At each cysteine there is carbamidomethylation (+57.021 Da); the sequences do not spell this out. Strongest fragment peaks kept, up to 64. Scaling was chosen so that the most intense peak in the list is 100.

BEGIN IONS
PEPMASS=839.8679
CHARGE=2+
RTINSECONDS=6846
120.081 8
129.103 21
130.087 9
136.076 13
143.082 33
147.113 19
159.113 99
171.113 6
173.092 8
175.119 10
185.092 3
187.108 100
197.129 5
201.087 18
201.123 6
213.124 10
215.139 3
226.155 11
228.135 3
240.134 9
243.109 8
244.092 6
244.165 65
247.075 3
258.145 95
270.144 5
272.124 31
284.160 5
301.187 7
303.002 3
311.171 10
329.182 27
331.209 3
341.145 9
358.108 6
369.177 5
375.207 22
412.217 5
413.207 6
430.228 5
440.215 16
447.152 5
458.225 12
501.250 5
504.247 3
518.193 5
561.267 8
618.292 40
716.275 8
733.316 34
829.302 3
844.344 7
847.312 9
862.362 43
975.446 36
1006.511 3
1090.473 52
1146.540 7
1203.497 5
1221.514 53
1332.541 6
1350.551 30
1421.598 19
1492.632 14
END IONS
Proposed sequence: SVAAEMDLEDGGEMPK
Estimated probability: 99%
Other possibilities: nothing close
Modifications: none; Calculated mass: 1677.7226 Da; Precursor mass error: -0.8 ppm; Bond coverage: 14 of 15; Protein's organism: Homo sapiens; Measured neutral mass: 1677.721 Da; Stretches of unproven order: S1-V2
Fragment ions:
129.103 → y1-H2O
130.087 → y1-NH3
143.082 → int(AA)
147.113 → y1
159.113 → a2
171.113 → int(VA)
173.092 → int(AE-CO)
187.108 → b2
201.087 → int(AE)
226.155 → y2-H2O
240.134 → b3-H2O
244.092 → int(GGE)
244.165 → y2
247.075 → int(MD)
258.145 → b3
272.124 → int(AAE)
301.187 → a4
311.171 → b4-H2O
329.182 → b4
375.207 → y3
430.228 → a5
440.215 → b5-H2O
447.152 → int(AEMD)
458.225 → b5
504.247 → y4
561.267 → y5
618.292 → y6
733.316 → y7
844.344 → y8-H2O
862.362 → y8
975.446 → y9
1090.473 → y10
1203.497 → y11-H2O
1221.514 → y11
1332.541 → y12-H2O
1350.551 → y12
1421.598 → y13
1492.632 → y14

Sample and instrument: In terms of species, the sample is from Homo sapiens. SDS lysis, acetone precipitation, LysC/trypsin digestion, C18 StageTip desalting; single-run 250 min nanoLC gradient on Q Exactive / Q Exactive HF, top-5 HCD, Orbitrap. Conditions of this sample: material: cell line; strain: COV318. The fragmentation method was HCD.